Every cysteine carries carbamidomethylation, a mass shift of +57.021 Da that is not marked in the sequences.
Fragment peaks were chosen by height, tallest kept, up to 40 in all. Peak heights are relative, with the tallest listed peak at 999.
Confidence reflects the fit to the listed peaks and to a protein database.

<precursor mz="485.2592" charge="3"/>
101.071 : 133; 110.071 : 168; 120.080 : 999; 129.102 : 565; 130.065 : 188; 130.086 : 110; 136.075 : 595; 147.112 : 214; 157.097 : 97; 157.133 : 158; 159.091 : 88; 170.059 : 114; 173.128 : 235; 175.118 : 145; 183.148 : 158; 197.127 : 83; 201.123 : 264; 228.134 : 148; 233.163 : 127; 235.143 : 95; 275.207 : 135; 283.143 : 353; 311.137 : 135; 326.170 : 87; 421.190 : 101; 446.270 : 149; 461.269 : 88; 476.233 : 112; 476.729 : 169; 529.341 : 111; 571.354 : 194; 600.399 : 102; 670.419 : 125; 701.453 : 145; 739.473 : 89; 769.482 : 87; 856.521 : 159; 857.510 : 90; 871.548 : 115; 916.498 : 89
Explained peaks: 147.112 is y1; 275.207 is y2; 461.269 is y4; 916.498 is y8; 311.137 is b2; 129.102 is y1-H2O; 130.086 is y1-NH3; 283.143 is a2; 101.071 is Imm-Q; 120.080 is Imm-F; 136.075 is Imm-Y
Sequences that fit:
- FYVQIDNLADKK [90%]
Modifications: none
Molecular formula: C67H104N16O20
Precursor mass error: -3.8 ppm
Share of listed intensity explained: 47%
Bonds covered: 5 of 11
From protein: Putative TonB-dependent receptor (NITMOv2_0554, A0A0K2G7T3)
Measured neutral mass: 1452.756 Da
Residues the ladder does not order: F1-Y2, V3-Q4, I5-L8, A9-D10

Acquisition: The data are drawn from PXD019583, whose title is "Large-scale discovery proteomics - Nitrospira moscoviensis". The sample comes from Nitrospira moscoviensis. Sample details: run type: fraction series; strain: M-1; genome: NZ_CP011801.1; material: cells; medium: NOB mineral salts medium with nitrite; setting: membrane bioreactor, steady state; extract: soluble protein fraction, high pH reversed-phase fractionated; fraction: high pH fraction 8. Digestion enzyme: trypsin. Spectrometer: Q Exactive.